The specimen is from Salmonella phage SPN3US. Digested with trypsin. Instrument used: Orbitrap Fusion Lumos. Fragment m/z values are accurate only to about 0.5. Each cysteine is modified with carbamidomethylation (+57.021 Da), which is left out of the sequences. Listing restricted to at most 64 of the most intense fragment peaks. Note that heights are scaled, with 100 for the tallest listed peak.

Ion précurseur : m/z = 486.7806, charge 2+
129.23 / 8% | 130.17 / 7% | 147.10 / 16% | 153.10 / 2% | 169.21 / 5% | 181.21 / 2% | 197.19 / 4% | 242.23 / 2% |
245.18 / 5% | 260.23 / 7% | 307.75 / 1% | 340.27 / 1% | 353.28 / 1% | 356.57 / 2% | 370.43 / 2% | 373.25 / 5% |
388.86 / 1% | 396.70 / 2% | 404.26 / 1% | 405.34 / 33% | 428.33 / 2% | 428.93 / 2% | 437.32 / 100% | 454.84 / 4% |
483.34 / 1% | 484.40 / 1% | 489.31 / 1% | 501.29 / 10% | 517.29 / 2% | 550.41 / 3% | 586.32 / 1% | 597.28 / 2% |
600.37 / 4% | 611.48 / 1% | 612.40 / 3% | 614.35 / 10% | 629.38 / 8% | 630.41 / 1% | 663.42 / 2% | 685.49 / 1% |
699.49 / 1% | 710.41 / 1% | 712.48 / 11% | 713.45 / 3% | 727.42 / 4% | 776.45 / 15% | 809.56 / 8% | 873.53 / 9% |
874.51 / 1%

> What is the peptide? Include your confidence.
1. VPM[+15.9949]QQLLK [99%]

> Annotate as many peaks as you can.
y(1)-H2O at 129.23, y(1) at 147.10, a(2) at 169.21, b(2) at 197.19, y(2) at 260.23, y(3) at 373.25, y(7)(2+) at 437.32, y(4) at 501.29, b(5) at 600.37, y(5)-NH3 at 612.40, y(5) at 629.38, y(5) M+1 at 630.41, y(6) at 776.45, b(7)-NH3 at 809.56, y(7) at 873.53, y(7) M+1 at 874.51